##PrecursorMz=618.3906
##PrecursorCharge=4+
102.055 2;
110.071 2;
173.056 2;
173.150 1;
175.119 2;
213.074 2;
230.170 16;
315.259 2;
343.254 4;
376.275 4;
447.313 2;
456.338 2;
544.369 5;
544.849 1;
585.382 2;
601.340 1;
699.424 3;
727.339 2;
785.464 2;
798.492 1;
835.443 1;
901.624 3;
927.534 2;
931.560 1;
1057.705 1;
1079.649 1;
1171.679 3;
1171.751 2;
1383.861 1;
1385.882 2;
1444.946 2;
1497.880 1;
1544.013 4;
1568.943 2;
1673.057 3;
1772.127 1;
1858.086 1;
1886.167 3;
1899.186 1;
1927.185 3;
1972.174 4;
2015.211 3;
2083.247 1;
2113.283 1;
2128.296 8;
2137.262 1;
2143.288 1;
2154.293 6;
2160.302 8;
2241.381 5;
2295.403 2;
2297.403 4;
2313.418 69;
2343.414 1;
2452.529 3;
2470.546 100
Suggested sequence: [TMT6plex]-ILENVEVK[TMT6plex]GEK[TMT6plex]PAK[TMT6plex] [99%]
Intensity explained: 57%
Cleavages seen: 12 of 13
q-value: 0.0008
From protein: Peptidyl-prolyl cis-trans isomerase D (PPID, Q08752)
Protein's organism: Homo sapiens
Observed mass: 2469.533 Da
Order not fixed by the main ion series: G9-E10
Peaks accounted for:
y1: 376.275
y2: 447.313
y3: 544.369
y4: 901.624
y7: 1444.946
y8: 1544.013
y9: 1673.057
y10: 1772.127
y11: 1886.167
y12: 2015.211
y13: 2128.296
b1: 343.254
b2: 456.338
b3: 585.382
b4: 699.424
b5: 798.492
b6: 927.534
b8: 1383.861
b10++: 785.464
b11: 1927.185
a1: 315.259
a11: 1899.186
precursor: 2470.546
immonium E: 102.055
cleaved tag: 230.170

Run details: The material is from Homo sapiens. Experimental condition: material: esophageal biopsy; multiplexed: Barrett's esophagus, paired adjacent normal and non-Barrett's control biopsies. Digestion protease: trypsin. These spectra were measured on Q Exactive HF-X. Fragment m/z values are singly charged equivalents where a charge could be assigned, and as recorded otherwise.